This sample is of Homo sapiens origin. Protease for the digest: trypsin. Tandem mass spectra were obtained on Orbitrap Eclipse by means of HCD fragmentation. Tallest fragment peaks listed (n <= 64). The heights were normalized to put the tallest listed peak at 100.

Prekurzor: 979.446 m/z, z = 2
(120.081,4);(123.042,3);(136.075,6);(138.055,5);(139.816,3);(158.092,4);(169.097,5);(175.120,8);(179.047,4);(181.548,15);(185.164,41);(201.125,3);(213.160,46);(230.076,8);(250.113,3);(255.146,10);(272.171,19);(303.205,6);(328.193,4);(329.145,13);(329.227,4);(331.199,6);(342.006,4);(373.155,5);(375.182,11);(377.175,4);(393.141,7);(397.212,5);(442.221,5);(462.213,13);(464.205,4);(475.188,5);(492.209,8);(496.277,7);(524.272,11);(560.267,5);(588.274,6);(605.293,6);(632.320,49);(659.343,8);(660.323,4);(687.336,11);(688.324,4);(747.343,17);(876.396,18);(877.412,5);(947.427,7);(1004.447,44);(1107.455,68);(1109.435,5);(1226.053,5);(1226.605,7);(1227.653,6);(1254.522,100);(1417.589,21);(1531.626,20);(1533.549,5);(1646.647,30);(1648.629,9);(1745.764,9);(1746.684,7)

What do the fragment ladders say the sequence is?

For precursor m/z 979.446 and charge 2+: neutral mass 1956.877 Da.

y ions, from the C-terminus, starting at water plus a proton (19.018):
y1 175.120: +156.102 = R
y2 272.171: +97.051 = P
y3 375.182: +103.011 = C
y4 462.213: +87.031 = S
y6 632.320: +170.107 = a mass that would fit A + V, or G + L/I
y7 747.343: +115.023 = D
y8 876.396: +129.053 = E
y9 947.427: +71.031 = A
y10 1004.447: +57.020 = G
y11 1107.455: +103.008 = C
y12 1254.522: +147.067 = F
y13 1417.589: +163.067 = Y
y14 1531.626: +114.037 = N
y15 1646.647: +115.021 = D
Difference between MH+ and the last y ion: 311.24 = a gap of unknown composition

These steps get as far as (311.24 Da)DNYFCGAED(170.107 Da)SCPR, leaving the gaps open.

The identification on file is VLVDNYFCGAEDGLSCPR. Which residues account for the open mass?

Gap 311.24 -> VLV (311.221)
Gap 170.107 -> GL (170.106)
Total: 1956.871 Da calculated, 1956.877 Da from the precursor.

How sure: secure, 99%
Fragment ions:
- 120.081: imm F
- 136.075: imm Y
- 158.092: y1-17
- 175.120: y1
- 185.164: a2
- 201.125: int. LS
- 213.160: b2
- 230.076: int. DN
- 255.146: y2-17
- 272.171: y2
- 329.145: int. VDN
- 375.182: y3
- 393.141: int. DNY
- 462.213: y4
- 492.209: int. VDNY
- 524.272: b5-17
- 632.320: y6
- 687.336: b6-17
- 747.343: y7
- 876.396: y8
- 947.427: y9
- 1004.447: y10
- 1107.455: y11
- 1254.522: y12
- 1417.589: y13
- 1531.626: y14
- 1646.647: y15